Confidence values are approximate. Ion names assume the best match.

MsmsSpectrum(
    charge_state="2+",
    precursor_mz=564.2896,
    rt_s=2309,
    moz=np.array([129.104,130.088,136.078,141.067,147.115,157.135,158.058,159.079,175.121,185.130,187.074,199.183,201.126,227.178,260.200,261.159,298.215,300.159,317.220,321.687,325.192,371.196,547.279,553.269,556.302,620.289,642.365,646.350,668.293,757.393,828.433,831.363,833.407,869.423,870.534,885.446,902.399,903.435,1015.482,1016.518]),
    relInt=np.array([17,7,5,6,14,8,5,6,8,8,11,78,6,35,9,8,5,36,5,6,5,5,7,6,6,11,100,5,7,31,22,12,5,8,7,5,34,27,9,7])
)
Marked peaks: 159.079: a2+ | 175.121: y1+ | 187.074: b2+ | 300.159: b3+ | 321.687: y5++ | 371.196: b4+ | 642.365: y5+ | 757.393: y6+ | 828.433: y7+
Best candidate: ADLADPEQIR, probability 0.90
Modifications: none
Chemical formula: C47H78N14O18
Theoretical neutral mass: 1126.5619 Da
Share of listed intensity explained: 37%
Cleavages seen: 5 of 9
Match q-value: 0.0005

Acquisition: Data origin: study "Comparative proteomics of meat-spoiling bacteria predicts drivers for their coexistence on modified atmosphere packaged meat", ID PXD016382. Experimental condition: material: bacterial cells; medium: meat simulation medium; time: exponential growth phase. The peptides come from proteins digested with trypsin. Run on Q Exactive HF-X, fragmented with HCD.